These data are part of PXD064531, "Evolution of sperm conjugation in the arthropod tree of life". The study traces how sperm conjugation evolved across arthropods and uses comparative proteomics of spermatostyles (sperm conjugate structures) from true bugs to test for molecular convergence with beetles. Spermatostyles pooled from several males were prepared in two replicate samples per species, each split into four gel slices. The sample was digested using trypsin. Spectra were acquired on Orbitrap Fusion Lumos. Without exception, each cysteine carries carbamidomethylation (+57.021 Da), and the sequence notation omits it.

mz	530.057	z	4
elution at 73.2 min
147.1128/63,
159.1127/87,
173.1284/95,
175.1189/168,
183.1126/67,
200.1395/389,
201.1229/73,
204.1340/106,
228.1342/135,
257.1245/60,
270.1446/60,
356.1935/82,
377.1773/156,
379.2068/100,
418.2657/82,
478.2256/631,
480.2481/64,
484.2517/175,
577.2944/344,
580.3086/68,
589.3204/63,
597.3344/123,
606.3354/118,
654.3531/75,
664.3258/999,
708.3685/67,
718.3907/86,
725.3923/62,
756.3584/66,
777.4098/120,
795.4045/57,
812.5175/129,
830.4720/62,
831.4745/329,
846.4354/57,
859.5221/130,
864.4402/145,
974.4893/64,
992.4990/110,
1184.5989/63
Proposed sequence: LQHLNISQNEKPLALTIGK
Assignment confidence: 0.90
PTMs: none
Chemical formula: C94H161N27O28
Order not shown by the fragments: L1-H3, L4-N5, I6-K11, P12-L15
Fragment matches: 147.11 = y1 | 159.11 = y3^2+ | 201.12 = y4-NH3^2+ | 204.13 = y2 | 379.21 = b3 | 418.27 = y4 | 606.34 = b5 | 812.52 = y8
Likely co-fragmented peptide: NLQQIGASLSVTSDR, 3+, precursor 530.28. Ions: 175.12 = y1 | 228.13 = b2 | 356.19 = b3 | 377.18 = y3 | 478.23 = y4 | 484.25 = b4 | 577.29 = y5 | 597.33 = b5 | 654.35 = b6 | 664.33 = y6 | 725.39 = b7 | 777.41 = y7 | 864.44 = y8 | 992.50 = y10